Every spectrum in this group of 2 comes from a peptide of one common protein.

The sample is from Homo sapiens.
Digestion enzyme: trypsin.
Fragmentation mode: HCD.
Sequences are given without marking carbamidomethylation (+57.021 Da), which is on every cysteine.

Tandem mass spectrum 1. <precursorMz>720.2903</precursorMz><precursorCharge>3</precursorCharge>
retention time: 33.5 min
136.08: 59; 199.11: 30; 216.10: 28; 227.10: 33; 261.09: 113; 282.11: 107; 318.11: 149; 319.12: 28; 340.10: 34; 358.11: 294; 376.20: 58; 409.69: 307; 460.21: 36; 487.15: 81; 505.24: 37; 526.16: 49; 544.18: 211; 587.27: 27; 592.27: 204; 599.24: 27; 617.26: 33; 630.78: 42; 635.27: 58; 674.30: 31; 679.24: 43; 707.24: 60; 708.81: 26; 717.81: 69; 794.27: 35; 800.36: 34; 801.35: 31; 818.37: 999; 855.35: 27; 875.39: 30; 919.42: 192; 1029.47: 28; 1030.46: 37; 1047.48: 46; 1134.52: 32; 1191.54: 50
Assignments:
818.37 → y(7)
409.69 → y(7)²⁺
358.11 → b(3)
544.18 → b(5)
592.27 → y(5)
919.42 → y(8)
318.11 → int(MEG)
261.09 → int(ME)
487.15 → b(4)
717.81 → y(14)-H2O²⁺
707.24 → b(6)
136.08 → imm Y
376.20 → y(3)
1191.54 → y(11)
526.16 → b(5)-H2O
1047.48 → y(9)
679.24 → a(6)
630.78 → y(12)-H2O²⁺
505.24 → y(4)
1030.46 → y(9)-NH3
460.21 → y(8)²⁺
794.27 → b(7)
340.10 → b(3)-H2O
800.36 → y(7)-H2O
227.10 → int(PE)
1134.52 → y(10)
801.35 → y(7)-NH3
674.30 → y(13)-H2O²⁺
199.11 → int(TP)
1029.47 → y(9)-H2O
216.10 → int(SQ)
587.27 → y(11)-H2O²⁺
Putative peptide: (pyro)-QDMEGYSSSGSQTPESENSR
Est. probability: 0.99

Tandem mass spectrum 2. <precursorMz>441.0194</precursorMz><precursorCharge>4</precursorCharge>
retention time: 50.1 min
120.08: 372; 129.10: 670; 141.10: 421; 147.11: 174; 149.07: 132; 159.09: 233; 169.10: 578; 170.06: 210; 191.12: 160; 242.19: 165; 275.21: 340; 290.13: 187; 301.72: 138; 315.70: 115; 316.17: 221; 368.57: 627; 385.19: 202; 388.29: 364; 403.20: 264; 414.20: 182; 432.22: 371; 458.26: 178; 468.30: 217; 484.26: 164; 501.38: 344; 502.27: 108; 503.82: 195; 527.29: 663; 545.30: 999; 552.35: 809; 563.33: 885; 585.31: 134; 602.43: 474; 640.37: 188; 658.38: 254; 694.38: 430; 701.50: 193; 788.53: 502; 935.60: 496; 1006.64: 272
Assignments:
545.30 → b(5)
552.35 → y(10)²⁺
129.10 → y(1)-H2O
527.29 → b(5)-H2O
368.57 → y(10)³⁺
169.10 → int(PA)
788.53 → y(7)
935.60 → y(8)
602.43 → y(5)
141.10 → int(PA-CO)
120.08 → imm F
388.29 → y(3)
501.38 → y(4)
275.21 → y(2)
1006.64 → y(9)
403.20 → int(PAFS)
658.38 → b(6)
316.17 → int(PAF)
468.30 → y(8)²⁺
503.82 → y(9)²⁺
701.50 → y(6)
640.37 → b(6)-H2O
458.26 → b(4)
147.11 → y(1)
242.19 → int(KI)
301.72 → y(5)²⁺
502.27 → int(PAFSV)
Putative peptide: DTKISIPAFSVTLIKK
Est. probability: 0.99

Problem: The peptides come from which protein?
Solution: GRAM domain-containing protein 2B (GRAMD2B, Q96HH9).

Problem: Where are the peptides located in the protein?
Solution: DTKISIPAFSVTLIKK (160-175), QDMEGYSSSGSQTPESENSR (263-282).

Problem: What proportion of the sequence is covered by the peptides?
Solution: 36 of 432 residues; coverage 8%.